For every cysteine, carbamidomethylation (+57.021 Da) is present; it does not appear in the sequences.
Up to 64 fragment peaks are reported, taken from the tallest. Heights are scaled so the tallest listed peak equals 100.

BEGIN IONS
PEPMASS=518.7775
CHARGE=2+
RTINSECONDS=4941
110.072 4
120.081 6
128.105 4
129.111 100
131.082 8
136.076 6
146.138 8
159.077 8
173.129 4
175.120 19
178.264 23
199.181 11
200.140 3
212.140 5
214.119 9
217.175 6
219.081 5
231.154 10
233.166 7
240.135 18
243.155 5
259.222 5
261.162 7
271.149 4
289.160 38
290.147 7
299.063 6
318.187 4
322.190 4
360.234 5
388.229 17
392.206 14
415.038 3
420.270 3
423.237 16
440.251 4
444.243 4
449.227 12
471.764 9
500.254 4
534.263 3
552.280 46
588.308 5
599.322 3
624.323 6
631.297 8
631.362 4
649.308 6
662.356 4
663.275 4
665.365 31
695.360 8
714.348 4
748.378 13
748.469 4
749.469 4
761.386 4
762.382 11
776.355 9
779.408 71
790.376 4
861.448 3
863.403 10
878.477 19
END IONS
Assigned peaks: y1+ +R (175.120), y2+ +F (322.190), y3+ +T (423.237), y4+ +E (552.280), y5+ +I (665.365), y6+ +N (779.408), y7+ +V (878.477), b2+ +GT (159.077), y6-NH3+ (762.382), y7-NH3+ (861.448), b3-H2O+ (240.135), a2+ (131.082), immonium F (120.081)
Call: GTVNIETFR
Confidence: 0.99
Modifications: none; Calculated monoisotopic mass: 1035.5349 Da; Error: +5.3 ppm; Share of listed intensity explained: 36%; Bonds covered: 7 of 8; Source protein: Hypothetical conserved protein (RHE_PF00176, Q2JZB9); Location: 244-252; Neutral mass: 1035.540 Da; Order not fixed by the main ion series: G1-T2

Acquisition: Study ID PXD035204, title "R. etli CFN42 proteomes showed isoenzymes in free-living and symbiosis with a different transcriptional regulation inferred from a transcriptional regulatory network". Derived from Rhizobium etli CFN 42. Peptides were produced with trypsin as the protease. Which instrument and fragmentation? LTQ and HCD.